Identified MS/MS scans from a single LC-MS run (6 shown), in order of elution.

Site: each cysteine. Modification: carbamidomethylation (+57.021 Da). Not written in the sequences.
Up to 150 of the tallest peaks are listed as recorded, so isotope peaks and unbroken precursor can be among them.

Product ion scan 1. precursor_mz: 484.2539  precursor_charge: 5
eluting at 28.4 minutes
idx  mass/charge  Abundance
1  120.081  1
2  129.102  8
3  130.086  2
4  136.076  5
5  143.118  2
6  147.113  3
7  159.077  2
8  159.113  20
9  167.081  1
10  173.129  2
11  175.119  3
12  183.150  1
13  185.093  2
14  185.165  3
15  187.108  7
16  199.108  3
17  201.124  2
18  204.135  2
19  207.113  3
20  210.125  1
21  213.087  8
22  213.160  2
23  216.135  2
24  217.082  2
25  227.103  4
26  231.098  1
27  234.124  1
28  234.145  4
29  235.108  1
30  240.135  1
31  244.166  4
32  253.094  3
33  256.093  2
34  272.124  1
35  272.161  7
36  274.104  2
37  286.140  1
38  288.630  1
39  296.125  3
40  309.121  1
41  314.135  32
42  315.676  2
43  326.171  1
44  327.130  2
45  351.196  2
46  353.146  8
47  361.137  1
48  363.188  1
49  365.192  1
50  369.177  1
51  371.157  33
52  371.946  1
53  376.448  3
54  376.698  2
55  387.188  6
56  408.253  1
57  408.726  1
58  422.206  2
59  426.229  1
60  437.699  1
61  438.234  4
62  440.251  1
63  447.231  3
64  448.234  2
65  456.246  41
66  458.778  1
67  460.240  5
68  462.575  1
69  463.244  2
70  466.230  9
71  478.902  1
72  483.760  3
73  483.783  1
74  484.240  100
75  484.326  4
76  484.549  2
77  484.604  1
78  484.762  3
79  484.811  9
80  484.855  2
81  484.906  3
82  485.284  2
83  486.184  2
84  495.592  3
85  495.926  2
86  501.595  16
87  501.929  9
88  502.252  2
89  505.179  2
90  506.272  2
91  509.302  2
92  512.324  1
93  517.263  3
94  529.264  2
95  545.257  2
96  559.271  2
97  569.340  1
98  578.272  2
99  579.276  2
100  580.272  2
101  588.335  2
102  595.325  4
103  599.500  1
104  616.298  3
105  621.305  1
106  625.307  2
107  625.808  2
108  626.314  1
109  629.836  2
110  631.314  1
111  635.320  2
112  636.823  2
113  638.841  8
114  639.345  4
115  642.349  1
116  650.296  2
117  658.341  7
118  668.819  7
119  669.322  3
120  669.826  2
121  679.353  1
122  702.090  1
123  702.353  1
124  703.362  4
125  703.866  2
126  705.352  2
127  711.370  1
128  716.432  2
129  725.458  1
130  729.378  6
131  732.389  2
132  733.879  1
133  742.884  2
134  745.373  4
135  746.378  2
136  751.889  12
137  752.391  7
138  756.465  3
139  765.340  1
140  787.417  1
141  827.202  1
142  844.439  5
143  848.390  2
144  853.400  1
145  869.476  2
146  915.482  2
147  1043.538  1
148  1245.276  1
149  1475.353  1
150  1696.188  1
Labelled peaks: 129.102: y1-H2O, 130.086: y1-NH3, 147.113: y1, 159.113: a2, 187.108: b2, 216.135: y2-H2O, 234.145: y2, 256.093: int ESG-H2O, 274.104: int ESG, 286.140: int DVA, 296.125: int PES-H2O, 314.135: int PES, 315.676: b6 2+, 361.137: int SGDT, 363.188: y3, 371.157: int PESG, 408.253: y7 2+, 426.229: y12 3+, 458.778: y8 2+, 460.240: y4, 486.184: int PESGD, 501.595: y14 3+, 501.929: y14 3+ iso1, 509.302: y9 2+, 588.335: y5, 595.325: y11 2+, 629.836: y12-H2O 2+, 638.841: y12 2+, 639.345: y12 2+ iso1, 703.362: y13 2+, 703.866: y13 2+ iso1, 716.432: y6, 742.884: y14-H2O 2+, 745.373: b7, 746.378: b7 iso1, 751.889: y14 2+, 752.391: y14 2+ iso1, 844.439: b8, 915.482: b9
Sequences that fit:
1. SVLSKDDVAPESGDTTVKKPESK 99%
PTMs: none; Calculated mass: 2416.2333 Da

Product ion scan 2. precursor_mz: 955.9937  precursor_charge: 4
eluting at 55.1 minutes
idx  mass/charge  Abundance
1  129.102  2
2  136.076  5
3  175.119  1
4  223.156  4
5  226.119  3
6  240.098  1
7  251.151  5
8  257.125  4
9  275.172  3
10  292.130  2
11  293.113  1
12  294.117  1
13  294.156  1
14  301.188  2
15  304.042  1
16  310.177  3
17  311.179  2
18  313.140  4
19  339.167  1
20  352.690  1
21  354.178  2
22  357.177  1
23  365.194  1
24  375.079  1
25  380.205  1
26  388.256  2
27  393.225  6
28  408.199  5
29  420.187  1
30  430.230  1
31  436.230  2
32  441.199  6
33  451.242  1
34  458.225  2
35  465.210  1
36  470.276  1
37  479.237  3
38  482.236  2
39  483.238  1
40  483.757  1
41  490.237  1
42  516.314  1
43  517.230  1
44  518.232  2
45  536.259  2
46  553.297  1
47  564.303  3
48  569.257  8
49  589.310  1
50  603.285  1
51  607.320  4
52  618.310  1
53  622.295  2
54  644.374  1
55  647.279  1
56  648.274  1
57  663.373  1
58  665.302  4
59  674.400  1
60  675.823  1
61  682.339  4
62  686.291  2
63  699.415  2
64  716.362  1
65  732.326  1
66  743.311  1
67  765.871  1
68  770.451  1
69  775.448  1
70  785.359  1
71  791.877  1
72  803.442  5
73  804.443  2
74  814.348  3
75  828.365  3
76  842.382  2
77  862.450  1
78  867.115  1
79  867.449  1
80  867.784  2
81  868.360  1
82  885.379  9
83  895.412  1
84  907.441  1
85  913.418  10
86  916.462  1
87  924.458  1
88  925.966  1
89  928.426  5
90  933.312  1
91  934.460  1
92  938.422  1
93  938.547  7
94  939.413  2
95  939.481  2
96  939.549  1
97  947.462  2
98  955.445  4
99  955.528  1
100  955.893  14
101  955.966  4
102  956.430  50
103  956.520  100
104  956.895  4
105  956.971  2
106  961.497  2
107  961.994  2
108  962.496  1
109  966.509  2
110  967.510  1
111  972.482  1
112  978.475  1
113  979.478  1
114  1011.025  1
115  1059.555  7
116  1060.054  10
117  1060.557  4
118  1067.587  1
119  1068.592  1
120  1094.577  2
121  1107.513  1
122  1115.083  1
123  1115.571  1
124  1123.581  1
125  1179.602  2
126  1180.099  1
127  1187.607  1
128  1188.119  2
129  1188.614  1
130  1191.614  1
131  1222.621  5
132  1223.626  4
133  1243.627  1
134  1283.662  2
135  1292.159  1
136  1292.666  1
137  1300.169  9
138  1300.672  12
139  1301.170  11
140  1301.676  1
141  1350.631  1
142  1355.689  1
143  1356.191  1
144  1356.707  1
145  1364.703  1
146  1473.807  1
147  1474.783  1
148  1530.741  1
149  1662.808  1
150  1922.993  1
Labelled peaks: 136.076: imm Y, 175.119: y1, 223.156: a2, 251.151: b2, 352.690: b7 2+, 354.178: int QQP, 357.177: int PTSA, 420.187: int YQQ, 482.236: int QQPQ, 483.238: int QQPQ iso1, 483.757: b9 2+, 553.297: int PTSAPV, 589.310: b6-H2O, 607.320: b6, 699.415: y6, 770.451: y7, 775.448: a8, 803.442: b8, 804.443: b8 iso1, 867.115: y24 3+, 867.449: y24 3+ iso1, 867.784: y24 3+ iso2, 925.966: y17 2+, 938.547: y9, 939.549: y9 iso1, 961.497: y18 2+, 961.994: y18 2+ iso1, 962.496: y18 2+ iso2, 966.509: b9, 967.510: b9 iso1, 1011.025: y19 2+, 1059.555: y20 2+, 1060.054: y20 2+ iso1, 1060.557: y20 2+ iso2, 1067.587: y10, 1068.592: y10 iso1, 1123.581: y21 2+, 1187.607: y22 2+, 1188.119: y22 2+ iso1, 1188.614: y22 2+ iso2, 1222.621: b11, 1223.626: b11 iso1, 1300.169: y24 2+, 1300.672: y24 2+ iso1, 1301.170: y24 2+ iso2, 1301.676: y24 2+ iso3, 1355.689: y25-NH3 2+, 1356.191: y25-NH3 2+ iso1
Sequences that fit:
1. HIPTSAPVYQQPQQQPVAQSYGGYKEPAAPVSIQR 90%
PTMs: none; Calculated mass: 3819.9333 Da

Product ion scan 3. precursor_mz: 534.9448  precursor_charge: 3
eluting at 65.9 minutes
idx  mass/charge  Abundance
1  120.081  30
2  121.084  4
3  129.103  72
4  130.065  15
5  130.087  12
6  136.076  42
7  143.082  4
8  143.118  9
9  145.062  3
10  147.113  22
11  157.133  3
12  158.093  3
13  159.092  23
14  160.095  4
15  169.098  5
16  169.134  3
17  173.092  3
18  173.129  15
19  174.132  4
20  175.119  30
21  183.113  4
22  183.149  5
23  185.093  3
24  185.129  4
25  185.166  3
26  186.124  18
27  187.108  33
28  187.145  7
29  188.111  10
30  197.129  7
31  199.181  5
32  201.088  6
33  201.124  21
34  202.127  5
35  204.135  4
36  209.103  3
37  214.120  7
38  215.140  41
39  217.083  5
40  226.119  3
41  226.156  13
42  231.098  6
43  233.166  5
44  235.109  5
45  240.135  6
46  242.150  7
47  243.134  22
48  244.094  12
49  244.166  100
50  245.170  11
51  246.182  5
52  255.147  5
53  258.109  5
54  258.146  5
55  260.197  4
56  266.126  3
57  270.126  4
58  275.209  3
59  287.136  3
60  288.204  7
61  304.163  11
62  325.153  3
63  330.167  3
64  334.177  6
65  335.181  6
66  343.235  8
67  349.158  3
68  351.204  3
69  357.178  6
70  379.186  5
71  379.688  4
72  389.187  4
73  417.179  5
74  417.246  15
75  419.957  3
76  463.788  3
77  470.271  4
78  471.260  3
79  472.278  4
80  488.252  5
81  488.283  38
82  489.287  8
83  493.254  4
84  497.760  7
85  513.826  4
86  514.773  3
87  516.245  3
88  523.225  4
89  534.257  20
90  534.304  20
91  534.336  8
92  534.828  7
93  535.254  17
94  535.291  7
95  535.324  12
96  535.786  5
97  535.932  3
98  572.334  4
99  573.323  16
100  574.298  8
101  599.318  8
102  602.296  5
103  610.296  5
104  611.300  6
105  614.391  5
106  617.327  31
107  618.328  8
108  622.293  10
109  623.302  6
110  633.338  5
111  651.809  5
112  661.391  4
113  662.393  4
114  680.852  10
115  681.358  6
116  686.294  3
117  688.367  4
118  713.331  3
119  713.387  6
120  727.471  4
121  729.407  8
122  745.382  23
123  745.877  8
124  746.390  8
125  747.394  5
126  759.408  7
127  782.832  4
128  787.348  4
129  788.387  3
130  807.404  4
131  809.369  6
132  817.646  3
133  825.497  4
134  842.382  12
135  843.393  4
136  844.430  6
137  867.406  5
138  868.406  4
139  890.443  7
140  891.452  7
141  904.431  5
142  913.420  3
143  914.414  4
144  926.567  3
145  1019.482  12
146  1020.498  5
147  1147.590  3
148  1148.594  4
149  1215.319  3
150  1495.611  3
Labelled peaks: 129.103: y1-H2O, 130.087: y1-NH3, 147.113: y1, 159.092: imm W, 160.095: imm W iso1, 215.140: a2, 226.156: y2-H2O, 243.134: b2, 244.166: y2, 245.170: y2 iso1, 330.167: int TEV, 343.235: y3, 357.178: b3, 389.187: int KEM, 417.179: int WTE, 471.260: int ENVK, 472.278: y4, 488.252: int VKEM, 516.245: int WTEV, 573.323: y5, 574.298: y9 2+, 622.293: b10-NH3 2+, 680.852: y11 2+, 681.358: y11 2+ iso1, 713.387: b6, 745.382: y12 2+, 759.408: y6, 844.430: b7, 890.443: y7, 891.452: y7 iso1, 1019.482: y8, 1147.590: y9
Sequences that fit:
1. LENVKEMWTEVPK 99%
PTMs: none; Calculated mass: 1601.8123 Da

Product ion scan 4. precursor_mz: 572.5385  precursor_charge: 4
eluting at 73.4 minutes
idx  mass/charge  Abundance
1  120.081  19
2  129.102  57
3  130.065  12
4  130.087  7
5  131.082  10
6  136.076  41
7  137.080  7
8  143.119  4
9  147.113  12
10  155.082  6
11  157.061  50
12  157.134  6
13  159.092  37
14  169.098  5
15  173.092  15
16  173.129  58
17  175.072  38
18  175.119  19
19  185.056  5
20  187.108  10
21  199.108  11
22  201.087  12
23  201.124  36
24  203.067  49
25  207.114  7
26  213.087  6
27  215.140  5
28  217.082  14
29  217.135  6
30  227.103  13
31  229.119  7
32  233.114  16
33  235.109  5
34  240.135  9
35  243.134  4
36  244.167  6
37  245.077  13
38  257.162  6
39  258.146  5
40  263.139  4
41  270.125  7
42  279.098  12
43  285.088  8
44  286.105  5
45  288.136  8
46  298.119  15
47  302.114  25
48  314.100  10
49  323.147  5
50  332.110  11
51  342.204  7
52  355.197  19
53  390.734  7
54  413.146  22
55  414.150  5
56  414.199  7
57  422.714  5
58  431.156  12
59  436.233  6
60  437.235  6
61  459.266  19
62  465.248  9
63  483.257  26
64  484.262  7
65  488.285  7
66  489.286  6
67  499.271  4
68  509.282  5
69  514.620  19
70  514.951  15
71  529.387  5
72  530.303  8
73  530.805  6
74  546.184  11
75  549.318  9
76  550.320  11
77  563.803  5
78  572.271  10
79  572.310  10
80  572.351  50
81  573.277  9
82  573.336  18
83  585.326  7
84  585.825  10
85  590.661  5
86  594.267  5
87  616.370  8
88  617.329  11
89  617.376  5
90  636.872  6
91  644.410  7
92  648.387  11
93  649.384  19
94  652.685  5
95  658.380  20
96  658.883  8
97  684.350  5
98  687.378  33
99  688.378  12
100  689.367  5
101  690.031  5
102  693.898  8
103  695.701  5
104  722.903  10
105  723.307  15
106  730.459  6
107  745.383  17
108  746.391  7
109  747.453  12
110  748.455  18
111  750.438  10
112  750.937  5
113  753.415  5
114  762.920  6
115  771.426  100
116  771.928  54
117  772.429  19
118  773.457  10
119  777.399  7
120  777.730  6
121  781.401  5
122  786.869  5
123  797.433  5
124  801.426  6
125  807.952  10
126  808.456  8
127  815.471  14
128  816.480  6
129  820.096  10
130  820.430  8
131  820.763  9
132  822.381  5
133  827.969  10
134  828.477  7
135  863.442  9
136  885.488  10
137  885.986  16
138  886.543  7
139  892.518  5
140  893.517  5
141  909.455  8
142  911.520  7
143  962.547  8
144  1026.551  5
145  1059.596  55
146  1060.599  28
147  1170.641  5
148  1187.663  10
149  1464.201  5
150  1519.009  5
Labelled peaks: 120.081: imm F, 159.092: imm W, 175.072: a2, 175.119: y1, 185.056: b2-H2O, 203.067: b2, 314.100: b3-H2O, 332.110: b3, 355.197: int PEK, 413.146: int DEW-H2O, 414.150: int DEW-H2O iso1, 431.156: int DEW, 459.266: y4, 483.257: int PEKQ, 484.262: int PEKQ iso1, 514.620: y13 3+, 514.951: y13 3+ iso1, 530.303: y9 2+, 530.805: y9 2+ iso1, 546.184: int DEWD, 585.326: y10-H2O 2+, 585.825: y10-NH3 2+, 590.661: y15 3+, 652.685: y16 3+, 658.380: y11 2+, 658.883: y11 2+ iso1, 687.378: y6, 688.378: y6 iso1, 695.701: y17 3+, 722.903: y12 2+, 762.920: y13-NH3 2+, 771.426: y13 2+, 771.928: y13 2+ iso1, 772.429: y13 2+ iso2, 815.471: y7, 816.480: y7 iso1, 827.969: y14 2+, 828.477: y14 2+ iso1, 885.488: y15 2+, 885.986: y15 2+ iso1, 962.547: y8, 1059.596: y9, 1060.599: y9 iso1, 1170.641: y10-NH3, 1187.663: y10
Sequences that fit:
1. SDEWDIPEKQPFKDLGNLR 99%
PTMs: none; Calculated mass: 2286.1281 Da

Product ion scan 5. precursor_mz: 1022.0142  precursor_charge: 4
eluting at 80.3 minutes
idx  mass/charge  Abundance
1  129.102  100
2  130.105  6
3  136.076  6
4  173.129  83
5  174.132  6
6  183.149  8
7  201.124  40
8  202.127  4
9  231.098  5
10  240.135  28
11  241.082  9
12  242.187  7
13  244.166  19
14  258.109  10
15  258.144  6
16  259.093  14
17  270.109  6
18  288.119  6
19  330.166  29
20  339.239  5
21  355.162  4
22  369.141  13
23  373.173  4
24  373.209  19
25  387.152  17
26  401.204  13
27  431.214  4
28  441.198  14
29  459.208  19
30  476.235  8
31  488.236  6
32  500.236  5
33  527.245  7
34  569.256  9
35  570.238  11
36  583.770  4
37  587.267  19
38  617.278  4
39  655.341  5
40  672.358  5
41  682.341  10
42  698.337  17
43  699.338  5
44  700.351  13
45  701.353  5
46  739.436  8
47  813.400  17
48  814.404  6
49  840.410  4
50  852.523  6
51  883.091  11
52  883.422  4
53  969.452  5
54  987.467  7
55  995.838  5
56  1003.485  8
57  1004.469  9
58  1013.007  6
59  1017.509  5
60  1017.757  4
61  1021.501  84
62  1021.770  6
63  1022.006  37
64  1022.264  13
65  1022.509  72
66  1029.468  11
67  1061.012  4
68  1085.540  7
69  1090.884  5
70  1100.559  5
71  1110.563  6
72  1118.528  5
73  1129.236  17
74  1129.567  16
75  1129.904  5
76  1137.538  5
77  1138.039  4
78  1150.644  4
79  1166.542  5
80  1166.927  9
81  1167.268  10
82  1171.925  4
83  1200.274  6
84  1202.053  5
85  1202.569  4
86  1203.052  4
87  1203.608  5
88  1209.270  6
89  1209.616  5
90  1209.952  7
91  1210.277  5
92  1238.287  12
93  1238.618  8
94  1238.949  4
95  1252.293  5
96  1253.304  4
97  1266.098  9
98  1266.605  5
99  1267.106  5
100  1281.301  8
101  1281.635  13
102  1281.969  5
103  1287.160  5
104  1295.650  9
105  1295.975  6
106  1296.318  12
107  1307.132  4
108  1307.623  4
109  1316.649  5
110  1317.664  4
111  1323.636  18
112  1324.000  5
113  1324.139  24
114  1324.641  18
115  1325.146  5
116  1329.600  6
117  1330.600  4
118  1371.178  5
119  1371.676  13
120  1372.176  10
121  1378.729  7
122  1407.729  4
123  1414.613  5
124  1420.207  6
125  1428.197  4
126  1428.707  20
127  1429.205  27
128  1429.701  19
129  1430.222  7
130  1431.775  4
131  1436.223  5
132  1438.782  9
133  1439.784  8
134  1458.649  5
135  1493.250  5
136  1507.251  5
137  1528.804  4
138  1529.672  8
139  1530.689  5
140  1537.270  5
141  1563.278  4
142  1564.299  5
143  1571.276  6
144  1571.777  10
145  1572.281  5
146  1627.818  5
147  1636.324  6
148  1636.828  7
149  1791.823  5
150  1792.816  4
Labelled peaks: 136.076: imm Y, 173.129: a2, 174.132: a2 iso1, 201.124: b2, 202.127: b2 iso1, 231.098: int TE, 240.135: int EK-H2O, 241.082: int EE-H2O, 242.187: int IK, 244.166: y2, 258.109: int EQ, 258.144: int EK, 259.093: int EE, 270.109: int GTE-H2O, 288.119: int GTE, 330.166: b3, 339.239: int IKP, 355.162: int DEK-H2O, 369.141: int EEQ-H2O, 373.173: int DEK, 373.209: y3, 387.152: int EEQ, 401.204: int LGTE, 431.214: a4, 441.198: b4-H2O, 459.208: b4, 488.236: y4, 500.236: int IEEQ, 527.245: int PSNID, 569.256: b5-H2O, 570.238: b5-NH3, 583.770: y10 2+, 587.267: b5, 617.278: y5, 655.341: int PSNIDK, 672.358: a6, 682.341: b6-H2O, 698.337: y6-H2O, 699.338: y6-H2O iso1, 700.351: b6, 701.353: b6 iso1, 813.400: y7, 814.404: y7 iso1, 840.410: b8-H2O, 969.452: b9-H2O, 987.467: b9, 1017.509: p-NH3 4+, 1017.757: p-NH3 4+ iso1, 1021.770: p 4+, 1029.468: y9, 1100.559: b10, 1166.542: y10, 1209.270: y32 3+, 1252.293: y33 3+, 1266.098: y22-H2O 2+, 1266.605: y22-H2O 2+ iso1, 1267.106: y22-H2O 2+ iso2, 1323.636: y23 2+, 1324.139: y23 2+ iso1, 1324.641: y23 2+ iso2, 1325.146: y23 2+ iso3, 1329.600: y11, 1330.600: y11 iso1, 1371.178: y24-H2O 2+, 1371.676: y24-NH3 2+, 1372.176: y24-NH3 2+ iso1, 1428.707: y25 2+, 1429.205: y25 2+ iso1, 1429.701: y25 2+ iso2, 1438.782: b13, 1439.784: b13 iso1, 1458.649: y12, 1529.672: y13, 1563.278: b28-NH3 2+, 1627.818: b29-NH3 2+, 1791.823: y15, 1792.816: y15 iso1
Sequences that fit:
1. SIEEQLGTEIKPIPSNIDKSLYVAEYHSEPVEDEKP picked at isotope +1 90%
PTMs: none; Calculated mass: 4083.0212 Da

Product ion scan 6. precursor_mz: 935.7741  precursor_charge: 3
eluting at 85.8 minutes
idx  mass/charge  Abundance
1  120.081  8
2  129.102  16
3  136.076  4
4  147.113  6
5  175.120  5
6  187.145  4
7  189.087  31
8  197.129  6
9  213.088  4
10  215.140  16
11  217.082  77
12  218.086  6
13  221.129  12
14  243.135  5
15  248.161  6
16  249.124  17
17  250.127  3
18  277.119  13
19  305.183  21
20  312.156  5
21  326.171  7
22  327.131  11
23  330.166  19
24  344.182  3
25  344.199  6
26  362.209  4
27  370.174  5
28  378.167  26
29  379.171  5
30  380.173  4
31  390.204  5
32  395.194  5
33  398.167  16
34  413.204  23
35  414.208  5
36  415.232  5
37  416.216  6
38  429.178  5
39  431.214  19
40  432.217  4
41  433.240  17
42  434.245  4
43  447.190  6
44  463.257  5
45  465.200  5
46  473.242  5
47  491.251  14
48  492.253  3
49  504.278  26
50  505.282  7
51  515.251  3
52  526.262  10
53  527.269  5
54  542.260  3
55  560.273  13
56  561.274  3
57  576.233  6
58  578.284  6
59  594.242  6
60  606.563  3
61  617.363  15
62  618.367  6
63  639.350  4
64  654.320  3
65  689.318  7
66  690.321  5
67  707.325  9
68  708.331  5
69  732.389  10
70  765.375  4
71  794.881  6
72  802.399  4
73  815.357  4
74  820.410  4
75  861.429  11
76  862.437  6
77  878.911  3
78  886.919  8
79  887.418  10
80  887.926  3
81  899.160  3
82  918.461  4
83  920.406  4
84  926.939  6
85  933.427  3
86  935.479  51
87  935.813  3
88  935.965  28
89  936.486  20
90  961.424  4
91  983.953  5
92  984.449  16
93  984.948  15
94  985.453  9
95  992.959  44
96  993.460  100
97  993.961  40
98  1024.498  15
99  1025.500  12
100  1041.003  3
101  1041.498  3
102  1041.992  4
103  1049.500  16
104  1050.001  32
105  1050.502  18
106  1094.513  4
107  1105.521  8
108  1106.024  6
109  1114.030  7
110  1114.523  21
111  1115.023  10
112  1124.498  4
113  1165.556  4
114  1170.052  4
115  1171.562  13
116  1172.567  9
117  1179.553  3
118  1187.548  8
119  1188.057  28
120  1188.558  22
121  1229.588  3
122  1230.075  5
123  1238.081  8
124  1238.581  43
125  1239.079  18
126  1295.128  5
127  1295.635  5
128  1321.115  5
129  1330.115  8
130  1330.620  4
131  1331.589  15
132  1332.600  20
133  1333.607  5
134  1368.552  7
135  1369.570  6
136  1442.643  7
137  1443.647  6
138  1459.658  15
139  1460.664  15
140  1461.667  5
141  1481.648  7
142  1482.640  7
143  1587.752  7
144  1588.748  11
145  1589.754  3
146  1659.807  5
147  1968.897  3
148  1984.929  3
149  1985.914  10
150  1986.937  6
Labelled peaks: 120.081: imm F, 129.102: y1-H2O, 136.076: imm Y, 147.113: y1, 187.145: int IT-CO, 189.087: a2, 197.129: int IT-H2O, 213.088: int PD, 215.140: int IT, 217.082: b2, 218.086: b2 iso1, 221.129: int TF-CO, 243.135: int EI, 248.161: y2, 249.124: int TF, 250.127: int TF iso1, 277.119: int FE, 305.183: y3, 312.156: b3-H2O, 326.171: int LPD, 327.131: int PDN, 330.166: b3, 344.182: int EIT, 344.199: int ITF-H2O, 362.209: int ITF, 378.167: int TFE, 379.171: int TFE iso1, 390.204: int FEL, 398.167: int PDNA, 413.204: b4-H2O, 414.208: b4-H2O iso1, 415.232: y4-H2O, 416.216: y4-NH3, 431.214: b4, 432.217: b4 iso1, 433.240: y4, 434.245: y4 iso1, 491.251: int EITF, 492.253: int EITF iso1, 504.278: y5, 505.282: y5 iso1, 526.262: int PDNAK, 527.269: int PDNAK iso1, 560.273: b5-H2O, 561.274: b5-H2O iso1, 578.284: b5, 617.363: y6, 618.367: y6 iso1, 654.320: int PDNAKQ, 689.318: b6-H2O, 690.321: b6-H2O iso1, 707.325: b6, 708.331: b6 iso1, 732.389: y7, 802.399: b7-H2O, 820.410: b7, 861.429: y8, 862.437: y8 iso1, 886.919: y15 2+, 887.418: y15 2+ iso1, 887.926: y15 2+ iso2, 983.953: y17-H2O 2+, 984.449: y17-NH3 2+, 984.948: y17-NH3 2+ iso1, 985.453: y17-NH3 2+ iso2, 992.959: y17 2+, 993.460: y17 2+ iso1, 993.961: y17 2+ iso2, 1024.498: y9, 1025.500: y9 iso1, 1049.500: y18 2+, 1050.001: y18 2+ iso1, 1050.502: y18 2+ iso2, 1114.030: y19 2+, 1114.523: y19 2+ iso1, 1115.023: y19 2+ iso2, 1171.562: y10, 1172.567: y10 iso1, 1187.548: y20 2+, 1188.057: y20 2+ iso1, 1188.558: y20 2+ iso2, 1238.081: y21 2+, 1238.581: y21 2+ iso1, 1239.079: y21 2+ iso2, 1331.589: y11, 1332.600: y11 iso1, 1333.607: y11 iso2, 1459.658: y12, 1460.664: y12 iso1, 1461.667: y12 iso2, 1587.752: y13, 1588.748: y13 iso1, 1589.754: y13 iso2
Sequences that fit:
1. SEITFELPDNAKQCFYEDIAQGTK picked at isotope +1 90%
PTMs: only the fixed ones; Calculated mass: 2803.3011 Da

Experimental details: The sample was obtained from Homo sapiens. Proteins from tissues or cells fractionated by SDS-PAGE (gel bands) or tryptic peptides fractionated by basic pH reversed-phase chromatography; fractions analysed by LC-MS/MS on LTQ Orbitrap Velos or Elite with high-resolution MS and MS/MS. Conditions of this sample: clinical group: histologically normal; time: fetal; material: liver; extract: basic reversed-phase peptide fractionation; method: basic reversed-phase fractionation, LTQ Orbitrap Elite; fraction: 11. Dissociation method: HCD.